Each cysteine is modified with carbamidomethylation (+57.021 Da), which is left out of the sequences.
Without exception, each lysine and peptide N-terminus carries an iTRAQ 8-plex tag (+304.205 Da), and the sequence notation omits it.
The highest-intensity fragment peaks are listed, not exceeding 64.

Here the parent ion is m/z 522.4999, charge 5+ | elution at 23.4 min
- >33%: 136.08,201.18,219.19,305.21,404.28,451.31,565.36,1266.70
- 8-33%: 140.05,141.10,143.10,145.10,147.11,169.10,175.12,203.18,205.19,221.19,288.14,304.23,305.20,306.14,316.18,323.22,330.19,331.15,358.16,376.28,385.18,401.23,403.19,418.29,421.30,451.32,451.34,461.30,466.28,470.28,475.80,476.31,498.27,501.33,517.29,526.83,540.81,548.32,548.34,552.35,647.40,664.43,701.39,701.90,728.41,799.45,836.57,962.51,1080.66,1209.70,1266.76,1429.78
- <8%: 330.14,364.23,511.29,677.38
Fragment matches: 136.08 = imm. Y, 288.14 = internal-AFS-H2O, 305.21 = tag ion, 306.14 = internal-AFS, 376.28 = a(1), 403.19 = internal-PAFS, 404.28 = b(1), 451.32 = y(1), 476.31 = b(3) 2+, 548.34 = y(2)-NH3, 565.36 = y(2), 647.40 = y(3)-NH3, 664.43 = y(3), 677.38 = internal-KDE, 799.45 = b(9) 2+, 836.57 = b(2), 1080.66 = b(4), 1209.70 = b(5), 1266.70 = b(6), 1429.78 = b(7)
Suggested sequence: VKDEEGYPAFSLVNK (99%)
PTMs: only the fixed ones; Chemical formula: C98[13C]21H190N27[15N]3O34; Theoretical neutral mass: 2607.4676 Da; Mass error: -1.7 ppm; Backbone bonds with an ion: 11 of 14; Order not shown by the fragments: P8-A9, F10-L12

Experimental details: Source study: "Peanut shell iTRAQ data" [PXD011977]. Sampled organism(s): Arachis hypogaea. Sample conditions: run type: fraction series; material: shell; extract: high-pH reversed-phase peptide fraction; itraq channels: mixed treatment conditions. Digestion of the proteins employed trypsin. Analysis was carried out on TripleTOF 5600.